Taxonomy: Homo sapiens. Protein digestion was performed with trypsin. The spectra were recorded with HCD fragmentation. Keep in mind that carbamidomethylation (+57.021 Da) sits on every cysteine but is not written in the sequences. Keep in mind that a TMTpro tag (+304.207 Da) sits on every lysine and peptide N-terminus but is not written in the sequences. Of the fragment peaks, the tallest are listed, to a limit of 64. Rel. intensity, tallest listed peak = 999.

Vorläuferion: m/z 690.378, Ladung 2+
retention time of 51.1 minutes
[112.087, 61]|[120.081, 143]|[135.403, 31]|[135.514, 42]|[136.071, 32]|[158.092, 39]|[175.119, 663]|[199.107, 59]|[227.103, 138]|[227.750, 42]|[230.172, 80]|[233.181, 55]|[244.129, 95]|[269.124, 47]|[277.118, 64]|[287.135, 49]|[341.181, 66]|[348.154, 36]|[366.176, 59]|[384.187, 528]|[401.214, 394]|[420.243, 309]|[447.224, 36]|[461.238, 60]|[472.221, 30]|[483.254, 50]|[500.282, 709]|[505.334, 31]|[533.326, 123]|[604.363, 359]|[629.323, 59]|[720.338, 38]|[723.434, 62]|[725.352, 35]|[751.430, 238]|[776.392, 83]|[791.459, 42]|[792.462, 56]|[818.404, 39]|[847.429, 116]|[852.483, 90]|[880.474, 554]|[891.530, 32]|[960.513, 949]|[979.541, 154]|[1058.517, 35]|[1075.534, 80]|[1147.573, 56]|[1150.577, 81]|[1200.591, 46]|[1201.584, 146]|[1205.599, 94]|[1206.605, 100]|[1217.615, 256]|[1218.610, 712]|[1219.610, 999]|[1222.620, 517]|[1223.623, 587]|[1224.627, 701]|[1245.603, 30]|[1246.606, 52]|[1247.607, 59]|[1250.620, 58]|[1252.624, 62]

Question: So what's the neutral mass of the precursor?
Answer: (m/z − 1.00728) × 2 = 1378.741 Da.

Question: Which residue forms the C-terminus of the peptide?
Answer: Arginine (R)

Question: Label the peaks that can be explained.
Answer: {"112.087": "R-NH3 immonium", "120.081": "F immonium", "158.092": "y(1)-NH3", "175.119": "y(1)", "199.107": "internal PE-CO", "227.103": "internal PE", "277.118": "internal FE", "287.135": "y(2)-NH3", "348.154": "internal AFE", "384.187": "y(3)-NH3", "401.214": "y(3)", "420.243": "b(1)", "447.224": "internal AFEV", "461.238": "internal LAFE", "483.254": "y(4)-NH3", "500.282": "y(4)", "505.334": "a(2)", "533.326": "b(2)", "604.363": "b(3)", "629.323": "y(5)", "723.434": "a(4)", "751.430": "b(4)", "776.392": "y(6)", "847.429": "y(7)", "852.483": "a(5)", "880.474": "b(5)", "960.513": "y(8)", "979.541": "b(6)"}

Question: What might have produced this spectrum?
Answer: DLAFEVPER - confident, 99%

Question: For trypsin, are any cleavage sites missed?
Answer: It has none.

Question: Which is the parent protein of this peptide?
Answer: KAT8 regulatory NSL complex subunit 3 (KANSL3, Q9P2N6), residues 501 to 509.

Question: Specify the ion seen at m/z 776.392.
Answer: The peak at m/z 776.392 comes from y(6), that is, the last 6 residues (FEVPER), charge 1+.

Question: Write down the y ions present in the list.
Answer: y1, y3, y4, y5, y6, y7 and y8.